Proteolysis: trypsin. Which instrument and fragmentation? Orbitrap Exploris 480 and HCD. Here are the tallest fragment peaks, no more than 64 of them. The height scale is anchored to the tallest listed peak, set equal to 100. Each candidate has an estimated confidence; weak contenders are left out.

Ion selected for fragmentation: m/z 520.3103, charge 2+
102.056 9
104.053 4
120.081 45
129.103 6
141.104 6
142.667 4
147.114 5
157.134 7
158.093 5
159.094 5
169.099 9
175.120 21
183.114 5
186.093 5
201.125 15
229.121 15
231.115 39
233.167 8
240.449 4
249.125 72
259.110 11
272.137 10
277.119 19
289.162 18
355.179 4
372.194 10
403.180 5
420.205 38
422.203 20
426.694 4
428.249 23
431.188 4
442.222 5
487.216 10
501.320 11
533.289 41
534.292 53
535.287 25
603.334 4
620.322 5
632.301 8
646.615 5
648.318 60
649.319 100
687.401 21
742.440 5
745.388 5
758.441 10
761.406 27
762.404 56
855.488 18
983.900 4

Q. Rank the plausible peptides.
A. ALPAWLVNR
Estimated confidence: 99%

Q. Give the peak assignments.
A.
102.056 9 ?
104.053 4 ?
120.081 45 ?
129.103 6 ?
141.104 6 ?
142.667 4 ?
147.114 5 ?
157.134 7 a2
158.093 5 y1-NH3
159.094 5 Imm-W
169.099 9 ?
175.120 21 y1
183.114 5 ?
186.093 5 ?
201.125 15 ?
229.121 15 ?
231.115 39 ?
233.167 8 ?
240.449 4 ?
249.125 72 ?
259.110 11 ?
272.137 10 y2-NH3
277.119 19 ?
289.162 18 y2
355.179 4 ?
372.194 10 ?
403.180 5 ?
420.205 38 ?
422.203 20 ?
426.694 4 ?
428.249 23 y7++
431.188 4 ?
442.222 5 ?
487.216 10 ?
501.320 11 y4
533.289 41 ?
534.292 53 ?
535.287 25 ?
603.334 4 ?
620.322 5 ?
632.301 8 ?
646.615 5 ?
648.318 60 ?
649.319 100 ?
687.401 21 y5
742.440 5 ?
745.388 5 ?
758.441 10 y6
761.406 27 ?
762.404 56 ?
855.488 18 y7
983.900 4 ?
Further peaks fit a co-eluting peptide: EFLDLMNR (2+, m/z 519.26): 277.119 b2, 420.205 y3, 533.289 y4, 648.318 y5, 761.406 y6